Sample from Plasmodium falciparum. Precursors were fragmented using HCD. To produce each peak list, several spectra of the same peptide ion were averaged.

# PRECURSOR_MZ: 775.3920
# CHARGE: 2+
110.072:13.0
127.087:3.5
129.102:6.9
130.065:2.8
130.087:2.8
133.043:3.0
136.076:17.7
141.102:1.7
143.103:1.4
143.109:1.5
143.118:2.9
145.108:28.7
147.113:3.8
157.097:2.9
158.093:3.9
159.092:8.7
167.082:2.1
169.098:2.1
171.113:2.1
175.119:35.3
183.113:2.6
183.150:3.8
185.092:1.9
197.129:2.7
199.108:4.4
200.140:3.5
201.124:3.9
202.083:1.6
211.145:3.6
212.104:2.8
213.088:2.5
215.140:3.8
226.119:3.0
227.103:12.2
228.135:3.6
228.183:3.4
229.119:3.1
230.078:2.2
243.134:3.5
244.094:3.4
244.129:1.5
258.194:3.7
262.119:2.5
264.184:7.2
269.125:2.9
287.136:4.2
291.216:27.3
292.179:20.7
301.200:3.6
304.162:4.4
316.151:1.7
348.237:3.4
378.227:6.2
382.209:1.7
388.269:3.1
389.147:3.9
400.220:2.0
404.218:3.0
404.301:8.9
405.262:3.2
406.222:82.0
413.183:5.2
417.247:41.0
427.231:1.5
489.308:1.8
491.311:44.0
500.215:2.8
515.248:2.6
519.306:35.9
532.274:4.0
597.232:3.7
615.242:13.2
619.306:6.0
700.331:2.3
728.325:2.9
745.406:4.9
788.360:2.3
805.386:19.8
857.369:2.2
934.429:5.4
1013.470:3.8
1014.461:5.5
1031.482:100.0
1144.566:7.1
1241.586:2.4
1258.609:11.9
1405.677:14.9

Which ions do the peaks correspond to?
* 1031.482 = y8
* 406.222 = b2
* 491.311 = a3
* 417.247 = y3
* 519.306 = b3
* 175.119 = y1
* 145.108 = intact tag
* 292.179 = b1
* 805.386 = y6
* 615.242 = int PEWSD
* 227.103 = int PE
* 1258.609 = y10
* 159.092 = imm. W
* 264.184 = a1
* 1144.566 = y9
* 378.227 = a2
* 619.306 = y5
* 1014.461 = y8-17
* 934.429 = y7
* 413.183 = int PEW
* 745.406 = b5
* 199.108 = int PE-28
* 304.162 = y2
* 287.136 = y2-17
* 532.274 = y4
* 158.093 = y1-17
* 389.147 = int WSD
* 201.124 = int DI-28
* 1013.470 = y8-18
* 183.150 = int IP-28
* 215.140 = int IE-28
* 211.145 = int IP
* 228.135 = int NI
* 200.140 = int NI-28
* 243.134 = int IE
* 229.119 = int DI
* 728.325 = int PEWSDI
* 500.215 = int PEWS
* 515.248 = y4-17
* 1241.586 = y10-17
* 788.360 = y6-17
* 400.220 = y3-17
* 316.151 = int SDI

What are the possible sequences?
[+144.1021]-FNIPEWSDIER, probability 99%

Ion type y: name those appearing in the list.
y1, y2, y3, y4, y5, y6, y7, y8, y9 and y10.

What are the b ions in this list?
b1, b2, b3 and b5.

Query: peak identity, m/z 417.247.
At m/z 417.247 the ion is y3, which denotes the last 3 residues (IER), charge 1+.